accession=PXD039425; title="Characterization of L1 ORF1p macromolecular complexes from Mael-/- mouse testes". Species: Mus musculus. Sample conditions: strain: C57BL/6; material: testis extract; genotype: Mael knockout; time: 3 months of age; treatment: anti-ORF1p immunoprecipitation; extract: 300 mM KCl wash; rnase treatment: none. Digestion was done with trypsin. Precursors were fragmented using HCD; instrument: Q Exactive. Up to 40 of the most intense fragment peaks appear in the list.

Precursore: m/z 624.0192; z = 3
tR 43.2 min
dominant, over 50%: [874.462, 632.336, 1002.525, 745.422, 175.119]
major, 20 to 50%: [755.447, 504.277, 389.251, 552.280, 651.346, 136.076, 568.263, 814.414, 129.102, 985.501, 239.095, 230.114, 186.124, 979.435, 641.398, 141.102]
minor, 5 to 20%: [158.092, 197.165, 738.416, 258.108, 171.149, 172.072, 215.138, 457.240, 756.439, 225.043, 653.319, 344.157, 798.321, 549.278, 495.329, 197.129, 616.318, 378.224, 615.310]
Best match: (+57.02)-KILTQNIQEIQDTIR
How sure: 70%
Precursor neutral mass: 1869.036 Da
Ion assignments: b2-H2O++ 141.102 | y1-NH3+ 158.092 | y1+ 175.119 | b1+ 186.124 | internal LT-H2O 197.129 | internal LT 215.138 | internal TQ 230.114 | internal QE 258.108 | internal TQN 344.157 | b6++ 378.224 | y3+ 389.251 | internal LTQN 457.240 | b4-H2O+ 495.329 | y4+ 504.277 | y5-NH3+ 615.310 | y5+ 632.336 | b5+ 641.398 | b6-NH3+ 738.416 | y6+ 745.422 | b6+ 755.447 | y7+ 874.462 | y8-NH3+ 985.501 | y8+ 1002.525